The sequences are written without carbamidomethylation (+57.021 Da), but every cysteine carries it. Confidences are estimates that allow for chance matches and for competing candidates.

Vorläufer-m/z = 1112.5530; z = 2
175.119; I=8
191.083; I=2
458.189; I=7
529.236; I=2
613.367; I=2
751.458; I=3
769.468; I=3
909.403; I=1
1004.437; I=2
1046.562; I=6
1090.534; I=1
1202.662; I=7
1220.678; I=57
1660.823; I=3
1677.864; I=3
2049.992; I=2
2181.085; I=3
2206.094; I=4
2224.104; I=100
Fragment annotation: 175.12 (y1), 458.19 (int. PSASD), 529.24 (b5-18), 613.37 (y5), 751.46 (y6-18), 769.47 (y6), 1004.44 (b10), 1202.66 (y11-18), 1220.68 (y11), 1660.82 (y16-17), 1677.86 (y16), 2049.99 (b20), 2224.10 (precursor)
Interpretation: TSTWAPSASDPAPADRPLLDR
Posterior probability: 90%
Modified residues: none
Formula: C96H150N28O33
Precursor error: -0.3 ppm
Backbone bonds with an ion: 5 of 20
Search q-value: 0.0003
From protein: Isoleucine--tRNA ligase (ileS, A0ABY3Z8U7)
Protein's organism: Streptomyces rimosus
Measured neutral mass: 2223.091 Da
Order not shown by the fragments: T1-A5, P6-D10, P11-D15, P17-D20

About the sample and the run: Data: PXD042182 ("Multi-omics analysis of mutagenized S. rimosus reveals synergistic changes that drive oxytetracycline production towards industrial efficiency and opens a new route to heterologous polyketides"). Sample from Streptomyces rimosus subsp. rimosus. Conditions of this sample: material: cells. Proteolytic enzyme: trypsin. The instrument used was Q Exactive HF. The software merged each recognised isotope cluster into one peak at charge 1.